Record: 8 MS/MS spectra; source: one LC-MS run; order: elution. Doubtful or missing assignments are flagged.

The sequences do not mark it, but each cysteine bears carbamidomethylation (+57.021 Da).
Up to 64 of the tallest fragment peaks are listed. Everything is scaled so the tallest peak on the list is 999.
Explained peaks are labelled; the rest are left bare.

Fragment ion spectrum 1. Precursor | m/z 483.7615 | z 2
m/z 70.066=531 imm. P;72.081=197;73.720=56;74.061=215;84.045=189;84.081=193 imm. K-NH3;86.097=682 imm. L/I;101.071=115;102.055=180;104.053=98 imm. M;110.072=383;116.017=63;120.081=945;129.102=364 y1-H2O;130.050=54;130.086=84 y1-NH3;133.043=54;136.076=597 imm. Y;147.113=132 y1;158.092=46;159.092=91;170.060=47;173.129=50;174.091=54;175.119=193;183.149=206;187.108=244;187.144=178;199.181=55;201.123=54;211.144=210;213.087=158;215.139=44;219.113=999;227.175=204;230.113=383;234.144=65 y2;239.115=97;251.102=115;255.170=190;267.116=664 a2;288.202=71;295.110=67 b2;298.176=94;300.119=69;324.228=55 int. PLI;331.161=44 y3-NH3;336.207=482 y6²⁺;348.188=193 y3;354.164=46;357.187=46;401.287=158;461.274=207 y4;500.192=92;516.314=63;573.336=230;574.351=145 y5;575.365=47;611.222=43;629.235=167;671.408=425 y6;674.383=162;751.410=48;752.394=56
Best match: YMPLINSK picked at isotope +1
Assignment confidence: confident, 99%
Explained intensity: 40%; Protein: DOMON domain-containing protein (NEMVEDRAFT_v1g93717, A7RU62); Species: Nematostella vectensis; Order not fixed by the main ion series: Y1-M2

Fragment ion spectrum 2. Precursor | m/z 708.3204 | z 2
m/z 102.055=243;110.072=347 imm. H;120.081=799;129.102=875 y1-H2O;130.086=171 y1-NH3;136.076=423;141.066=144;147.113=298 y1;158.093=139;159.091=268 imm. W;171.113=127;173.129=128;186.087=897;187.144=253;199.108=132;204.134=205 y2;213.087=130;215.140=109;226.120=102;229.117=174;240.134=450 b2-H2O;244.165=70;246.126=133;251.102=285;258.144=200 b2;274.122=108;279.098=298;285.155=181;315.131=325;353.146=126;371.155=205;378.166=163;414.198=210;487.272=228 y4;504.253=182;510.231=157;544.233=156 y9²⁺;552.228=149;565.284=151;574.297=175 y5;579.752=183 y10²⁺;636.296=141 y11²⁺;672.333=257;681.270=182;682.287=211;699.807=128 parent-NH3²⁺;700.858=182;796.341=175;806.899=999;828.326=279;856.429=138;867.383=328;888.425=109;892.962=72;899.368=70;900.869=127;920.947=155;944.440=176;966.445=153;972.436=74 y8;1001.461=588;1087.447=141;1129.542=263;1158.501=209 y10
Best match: [Carbamyl]-TIADCTHSPWGK
Assignment confidence: fairly confident, 85%
Other candidates: other (doubtful, 15%)
Explained intensity: 27%; Protein: SRCR domain-containing protein (NEMVEDRAFT_v1g130928, A7STB9); Species: Nematostella vectensis; Order not fixed by the main ion series: C5-H7, P9-W10

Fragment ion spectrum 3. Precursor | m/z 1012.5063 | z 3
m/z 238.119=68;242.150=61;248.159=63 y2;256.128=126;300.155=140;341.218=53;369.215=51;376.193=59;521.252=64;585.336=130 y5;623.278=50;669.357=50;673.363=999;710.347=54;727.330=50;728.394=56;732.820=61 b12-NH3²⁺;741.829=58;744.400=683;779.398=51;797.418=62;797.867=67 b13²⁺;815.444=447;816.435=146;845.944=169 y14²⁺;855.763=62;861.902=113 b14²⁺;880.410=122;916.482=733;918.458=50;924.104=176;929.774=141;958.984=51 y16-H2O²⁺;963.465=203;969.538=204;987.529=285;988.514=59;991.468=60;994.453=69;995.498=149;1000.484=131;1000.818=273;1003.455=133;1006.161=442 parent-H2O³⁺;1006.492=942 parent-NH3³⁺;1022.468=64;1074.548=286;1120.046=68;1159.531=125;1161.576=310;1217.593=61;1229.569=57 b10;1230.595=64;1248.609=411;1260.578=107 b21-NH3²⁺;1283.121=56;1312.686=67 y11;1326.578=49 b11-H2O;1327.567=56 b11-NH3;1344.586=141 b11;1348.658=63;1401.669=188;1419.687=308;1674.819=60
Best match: QVEDERTELEDHLQEEQNKVSHLTK picked at isotope +1
Assignment confidence: leaning, 80%
Other candidates: other (doubtful, 20%)

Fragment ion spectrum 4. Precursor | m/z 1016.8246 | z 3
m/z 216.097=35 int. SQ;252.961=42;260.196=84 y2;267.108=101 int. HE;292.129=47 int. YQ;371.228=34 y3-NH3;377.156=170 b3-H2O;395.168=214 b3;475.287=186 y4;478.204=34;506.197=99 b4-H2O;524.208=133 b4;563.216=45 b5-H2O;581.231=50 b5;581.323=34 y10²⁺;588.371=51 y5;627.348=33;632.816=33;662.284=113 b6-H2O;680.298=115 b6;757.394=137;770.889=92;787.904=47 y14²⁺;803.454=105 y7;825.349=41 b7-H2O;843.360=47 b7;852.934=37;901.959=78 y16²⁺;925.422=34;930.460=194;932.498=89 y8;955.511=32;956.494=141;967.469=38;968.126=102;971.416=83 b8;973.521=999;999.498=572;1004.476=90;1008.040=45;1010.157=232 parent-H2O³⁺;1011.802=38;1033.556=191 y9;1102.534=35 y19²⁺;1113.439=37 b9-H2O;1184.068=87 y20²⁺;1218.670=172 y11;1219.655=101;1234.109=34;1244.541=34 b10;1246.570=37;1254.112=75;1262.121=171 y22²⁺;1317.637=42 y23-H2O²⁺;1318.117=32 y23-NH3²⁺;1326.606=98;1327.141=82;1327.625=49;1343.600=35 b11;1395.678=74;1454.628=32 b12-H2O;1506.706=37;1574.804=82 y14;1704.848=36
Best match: EQHEGVYQCIVENNQGKTESQLSQLK picked at isotope +2
Assignment confidence: confident, 99%
Explained intensity: 49%; Protein: Neuroglian (NEMVEDRAFT_v1g240518, A7RT95); Species: Nematostella vectensis; Order not fixed by the main ion series: E1-H3, C9-I10, N13-Q15, S20-Q21, S23-Q24, L25-K26

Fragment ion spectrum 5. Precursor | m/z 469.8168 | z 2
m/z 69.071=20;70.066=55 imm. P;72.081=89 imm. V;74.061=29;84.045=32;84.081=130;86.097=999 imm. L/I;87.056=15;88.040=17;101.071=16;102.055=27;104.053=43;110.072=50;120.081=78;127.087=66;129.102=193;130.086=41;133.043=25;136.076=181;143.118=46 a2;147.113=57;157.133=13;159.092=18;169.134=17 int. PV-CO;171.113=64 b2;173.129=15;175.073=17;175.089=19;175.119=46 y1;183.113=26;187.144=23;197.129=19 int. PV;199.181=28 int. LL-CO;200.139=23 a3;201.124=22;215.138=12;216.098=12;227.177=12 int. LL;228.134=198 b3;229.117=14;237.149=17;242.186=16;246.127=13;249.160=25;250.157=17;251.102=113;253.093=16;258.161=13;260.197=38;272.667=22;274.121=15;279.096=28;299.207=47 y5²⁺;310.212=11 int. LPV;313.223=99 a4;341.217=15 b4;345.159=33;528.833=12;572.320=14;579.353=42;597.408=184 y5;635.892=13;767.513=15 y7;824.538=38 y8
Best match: IGGLPVLLR picked at isotope +1
Assignment confidence: fairly confident, 95%
Explained intensity: 55%; Protein: dihydroxy-acid dehydratase (NEMVEDRAFT_v1g239399, A7RMM9); Species: Nematostella vectensis; Order not fixed by the main ion series: P5-L8

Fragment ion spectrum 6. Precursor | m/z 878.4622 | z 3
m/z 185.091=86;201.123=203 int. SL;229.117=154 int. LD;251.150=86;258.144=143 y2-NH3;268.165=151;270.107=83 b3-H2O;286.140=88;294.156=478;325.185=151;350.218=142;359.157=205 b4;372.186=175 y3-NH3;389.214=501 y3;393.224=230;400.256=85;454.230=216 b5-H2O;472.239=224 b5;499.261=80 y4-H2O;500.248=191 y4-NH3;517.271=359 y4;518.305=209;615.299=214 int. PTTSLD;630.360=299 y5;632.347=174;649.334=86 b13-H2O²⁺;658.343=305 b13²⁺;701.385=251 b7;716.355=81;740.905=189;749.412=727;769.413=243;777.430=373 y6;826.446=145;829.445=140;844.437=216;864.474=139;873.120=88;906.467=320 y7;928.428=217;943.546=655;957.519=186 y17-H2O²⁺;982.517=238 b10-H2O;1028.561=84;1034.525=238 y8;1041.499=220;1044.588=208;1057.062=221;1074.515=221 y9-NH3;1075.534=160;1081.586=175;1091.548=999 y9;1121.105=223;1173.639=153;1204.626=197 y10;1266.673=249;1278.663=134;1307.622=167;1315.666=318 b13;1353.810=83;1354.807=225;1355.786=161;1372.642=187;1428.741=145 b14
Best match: GTEALKTPTTSLDLLGQEFLQNQK picked at isotope +1
Assignment confidence: fairly confident, 85%
Other candidates: other (doubtful, 15%)
Explained intensity: 48%; Protein: ADP-ribosylation factor-binding protein GGA1 (NEMVEDRAFT_v1g240781, A7RUG6); Species: Nematostella vectensis; Order not fixed by the main ion series: G1-A4, K6-T7, P8-D13, N22-K24

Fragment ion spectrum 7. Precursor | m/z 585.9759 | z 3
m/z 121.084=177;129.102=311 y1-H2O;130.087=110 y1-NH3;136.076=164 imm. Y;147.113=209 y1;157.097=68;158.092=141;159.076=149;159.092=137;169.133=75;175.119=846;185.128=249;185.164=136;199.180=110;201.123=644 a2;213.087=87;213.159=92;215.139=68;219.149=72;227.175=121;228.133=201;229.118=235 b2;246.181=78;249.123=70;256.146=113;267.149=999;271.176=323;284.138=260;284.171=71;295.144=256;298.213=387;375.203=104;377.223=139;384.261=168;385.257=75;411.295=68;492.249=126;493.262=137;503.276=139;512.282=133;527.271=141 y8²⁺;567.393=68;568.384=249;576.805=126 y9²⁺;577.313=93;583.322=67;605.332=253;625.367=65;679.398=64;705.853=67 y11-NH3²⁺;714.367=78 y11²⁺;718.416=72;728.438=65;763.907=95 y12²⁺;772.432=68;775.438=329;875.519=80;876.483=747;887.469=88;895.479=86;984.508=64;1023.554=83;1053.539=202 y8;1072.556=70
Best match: DIVQFVPFRDYLDK picked at isotope +1
Assignment confidence: fairly confident, 85%
Other candidates: other (doubtful, 15%)
Explained intensity: 21%; Protein: C2 domain-containing protein (NEMVEDRAFT_v1g241105, A7RW53); Species: Nematostella vectensis; Order not fixed by the main ion series: D1-I2, Q4-F5, P7-D13

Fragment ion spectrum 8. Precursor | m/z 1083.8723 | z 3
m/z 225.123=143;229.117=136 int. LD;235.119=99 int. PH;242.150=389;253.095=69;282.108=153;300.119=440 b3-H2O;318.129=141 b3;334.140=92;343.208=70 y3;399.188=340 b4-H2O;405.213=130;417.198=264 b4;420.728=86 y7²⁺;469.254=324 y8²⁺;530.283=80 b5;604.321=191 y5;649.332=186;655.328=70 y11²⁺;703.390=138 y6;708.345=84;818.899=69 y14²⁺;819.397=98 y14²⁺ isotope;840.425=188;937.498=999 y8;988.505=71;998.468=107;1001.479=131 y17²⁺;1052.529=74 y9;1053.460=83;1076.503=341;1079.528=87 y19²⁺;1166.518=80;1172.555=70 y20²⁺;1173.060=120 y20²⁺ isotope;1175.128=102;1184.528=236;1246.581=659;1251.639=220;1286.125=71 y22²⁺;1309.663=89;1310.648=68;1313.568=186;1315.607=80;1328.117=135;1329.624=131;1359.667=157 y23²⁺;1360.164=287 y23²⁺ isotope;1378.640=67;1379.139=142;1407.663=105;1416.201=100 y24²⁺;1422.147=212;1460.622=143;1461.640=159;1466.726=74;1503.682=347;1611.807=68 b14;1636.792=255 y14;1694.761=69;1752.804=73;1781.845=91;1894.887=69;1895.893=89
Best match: DTTVIFNLWGVHLDPTEWADPHVFNPAR picked at isotope +2
Assignment confidence: confident, 99%
Explained intensity: 47%; Protein: Steroid 21-hydroxylase (NEMVEDRAFT_v1g234969, A7S5T4); Species: Nematostella vectensis; Order not fixed by the main ion series: D1-T3, N7-L8, G10-V11, H12-D14, P15-E17, W18-A19, F24-N25, P26-R28

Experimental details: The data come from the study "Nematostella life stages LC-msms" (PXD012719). The sample analysed here came from Nematostella vectensis. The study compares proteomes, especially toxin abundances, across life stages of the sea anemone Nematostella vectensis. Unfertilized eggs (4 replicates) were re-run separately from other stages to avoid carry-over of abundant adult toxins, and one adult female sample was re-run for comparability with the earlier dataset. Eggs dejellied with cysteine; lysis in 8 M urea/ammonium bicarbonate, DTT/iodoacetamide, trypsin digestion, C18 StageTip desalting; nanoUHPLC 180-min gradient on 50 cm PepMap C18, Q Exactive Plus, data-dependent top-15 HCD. For digestion, trypsin was used. MS/MS fragmentation: HCD.